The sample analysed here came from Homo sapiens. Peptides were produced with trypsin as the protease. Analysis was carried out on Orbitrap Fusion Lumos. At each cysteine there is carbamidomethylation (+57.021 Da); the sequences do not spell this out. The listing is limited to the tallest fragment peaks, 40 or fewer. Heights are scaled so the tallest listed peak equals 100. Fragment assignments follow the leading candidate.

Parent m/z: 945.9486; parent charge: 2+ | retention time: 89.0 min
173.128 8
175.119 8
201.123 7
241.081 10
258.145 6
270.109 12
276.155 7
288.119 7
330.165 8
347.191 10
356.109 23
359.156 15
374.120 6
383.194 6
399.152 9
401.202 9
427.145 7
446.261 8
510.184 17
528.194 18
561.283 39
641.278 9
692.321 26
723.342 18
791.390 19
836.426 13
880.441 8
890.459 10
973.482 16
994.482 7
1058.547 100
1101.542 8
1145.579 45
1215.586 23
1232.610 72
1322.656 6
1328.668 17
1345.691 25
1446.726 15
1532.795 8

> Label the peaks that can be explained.
y1 +R at 175.119, y5 at 561.283, y6 +M at 692.321, y7 +V at 791.390, y8 +V at 890.459, y10 +PA at 1058.547, y11 +S at 1145.579, y12 +S at 1232.610, y13 +L at 1345.691, b3 +EED at 374.120, y12-NH3 at 1215.586, y13-NH3 at 1328.668, b2-H2O at 241.081, b3-H2O at 356.109, b4-H2O at 427.145, b5-H2O at 528.194, b6-H2O at 641.278, int(LS-CO) at 173.128, int(LS) at 201.123, int(DAT-H2O) at 270.109, int(DAT) at 288.119, int(DATL) at 401.202

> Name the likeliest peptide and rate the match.
EEDATLSSPAVVMPTMGR
Certainty: firm
Looks chimeric with: KDDPLTNLNTAFDVAEK [z=2] - y2 at 276.155, y3 at 347.191, b3 at 359.156, y4 at 446.261, y8 at 880.441, y9 at 994.482, y12 at 1322.656, y14 at 1532.795